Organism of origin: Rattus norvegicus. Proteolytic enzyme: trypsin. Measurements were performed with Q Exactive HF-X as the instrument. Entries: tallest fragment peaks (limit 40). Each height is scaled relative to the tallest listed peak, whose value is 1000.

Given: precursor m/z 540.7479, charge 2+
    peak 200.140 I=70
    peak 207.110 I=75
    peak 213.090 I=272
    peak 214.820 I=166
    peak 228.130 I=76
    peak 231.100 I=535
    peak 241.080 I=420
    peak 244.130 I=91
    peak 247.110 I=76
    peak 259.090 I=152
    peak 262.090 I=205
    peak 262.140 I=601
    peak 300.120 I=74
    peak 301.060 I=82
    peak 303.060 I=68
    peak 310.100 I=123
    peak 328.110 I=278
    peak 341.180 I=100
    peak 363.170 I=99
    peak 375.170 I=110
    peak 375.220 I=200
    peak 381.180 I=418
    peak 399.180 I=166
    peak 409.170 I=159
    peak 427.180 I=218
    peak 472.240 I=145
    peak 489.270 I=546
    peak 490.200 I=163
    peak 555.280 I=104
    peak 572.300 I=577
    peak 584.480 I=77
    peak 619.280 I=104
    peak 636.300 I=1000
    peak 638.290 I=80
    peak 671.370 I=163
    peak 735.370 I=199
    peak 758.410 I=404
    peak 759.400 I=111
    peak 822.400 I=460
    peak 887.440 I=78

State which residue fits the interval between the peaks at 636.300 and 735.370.
A difference of 99.070 is observed; it matches valine (V), residue mass 99.068.

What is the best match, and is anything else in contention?
1. EESVM[Oxidation]NLDK, secure, 99%

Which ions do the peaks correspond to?
231.100 (a2); 241.080 (b2-H2O); 244.130 (y2-H2O); 247.110 (internal VM[Oxidation]); 259.090 (b2); 262.140 (y2); 328.110 (b3-H2O); 375.170 (internal M[Oxidation]NL); 375.220 (y3); 427.180 (b4-H2O); 472.240 (y4-NH3); 489.270 (y4); 572.300 (y5-CH4SO); 619.280 (y5-NH3); 636.300 (y5); 671.370 (y6-CH4SO); 735.370 (y6); 822.400 (y7); 887.440 (y8-CH4SO)

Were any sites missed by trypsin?
It has none.

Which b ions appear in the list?
b2.

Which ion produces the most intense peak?
m/z 636.300 represents y5, namely the last 5 residues (MNLDK), charge 1+.

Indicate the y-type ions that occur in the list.
y2, y3, y4, y5, y6 and y7.